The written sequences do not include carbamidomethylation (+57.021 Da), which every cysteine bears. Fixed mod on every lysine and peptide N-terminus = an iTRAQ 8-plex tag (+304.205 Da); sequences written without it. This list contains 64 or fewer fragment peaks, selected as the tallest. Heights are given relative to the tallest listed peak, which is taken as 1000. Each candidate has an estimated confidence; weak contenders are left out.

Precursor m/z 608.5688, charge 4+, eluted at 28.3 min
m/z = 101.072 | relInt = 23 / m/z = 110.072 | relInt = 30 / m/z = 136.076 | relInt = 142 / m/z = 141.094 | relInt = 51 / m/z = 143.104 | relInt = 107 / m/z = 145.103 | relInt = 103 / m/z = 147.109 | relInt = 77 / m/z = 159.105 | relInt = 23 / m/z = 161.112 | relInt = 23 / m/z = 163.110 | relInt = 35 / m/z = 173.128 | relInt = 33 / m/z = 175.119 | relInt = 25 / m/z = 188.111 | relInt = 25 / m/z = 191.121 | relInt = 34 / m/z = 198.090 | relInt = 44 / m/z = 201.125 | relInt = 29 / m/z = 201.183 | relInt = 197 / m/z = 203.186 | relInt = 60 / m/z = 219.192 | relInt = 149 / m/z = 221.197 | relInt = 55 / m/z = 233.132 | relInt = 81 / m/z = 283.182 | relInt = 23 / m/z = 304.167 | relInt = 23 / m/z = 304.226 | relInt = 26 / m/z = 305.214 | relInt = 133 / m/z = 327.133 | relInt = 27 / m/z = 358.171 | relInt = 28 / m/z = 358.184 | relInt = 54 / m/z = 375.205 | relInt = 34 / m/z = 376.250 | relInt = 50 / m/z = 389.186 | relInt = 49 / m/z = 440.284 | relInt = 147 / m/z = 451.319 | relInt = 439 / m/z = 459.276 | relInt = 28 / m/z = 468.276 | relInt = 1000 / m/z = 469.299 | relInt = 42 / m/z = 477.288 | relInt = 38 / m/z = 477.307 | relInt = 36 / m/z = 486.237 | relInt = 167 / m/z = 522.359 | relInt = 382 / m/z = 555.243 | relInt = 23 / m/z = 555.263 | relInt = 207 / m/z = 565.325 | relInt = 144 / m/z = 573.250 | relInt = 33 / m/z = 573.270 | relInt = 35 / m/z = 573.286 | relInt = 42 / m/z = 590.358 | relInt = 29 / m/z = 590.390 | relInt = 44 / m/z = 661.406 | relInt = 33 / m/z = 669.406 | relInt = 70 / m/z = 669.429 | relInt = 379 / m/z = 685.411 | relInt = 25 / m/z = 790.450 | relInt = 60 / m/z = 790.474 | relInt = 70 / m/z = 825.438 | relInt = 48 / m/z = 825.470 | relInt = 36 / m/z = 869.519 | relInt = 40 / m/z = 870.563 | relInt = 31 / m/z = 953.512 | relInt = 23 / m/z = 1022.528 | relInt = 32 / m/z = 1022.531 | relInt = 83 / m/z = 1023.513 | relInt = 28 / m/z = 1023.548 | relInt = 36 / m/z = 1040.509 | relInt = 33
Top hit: ATLAEPNDGEALMEYAK
Probability correct: 0.99
Alternative assignments: -
PTMs: only the fixed ones | Chemical formula: C92[13C]14H171N25[15N]2O35S | Calculated mass: 2430.2562 Da | Precursor mass error: -4.2 ppm | Intensity explained: 28% | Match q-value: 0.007 | Precursor neutral mass: 2430.246 Da
Identified fragments:
451.319	y1
522.359	y2
565.325	y7++
136.076	imm(Y)
305.214	cleaved tag
790.450	b5
376.250	b1
590.390	b3
869.519	b6-H2O
477.288	b2
661.406	b4
327.133	int. PND
685.411	y3

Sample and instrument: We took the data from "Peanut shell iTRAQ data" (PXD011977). The sample derives from Arachis hypogaea. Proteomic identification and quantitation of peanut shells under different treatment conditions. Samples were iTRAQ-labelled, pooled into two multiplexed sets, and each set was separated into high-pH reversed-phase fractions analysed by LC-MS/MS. Sample details: run type: fraction series; material: shell; extract: high-pH reversed-phase peptide fraction; itraq channels: mixed treatment conditions. The digestion used trypsin. Instrument: TripleTOF 5600.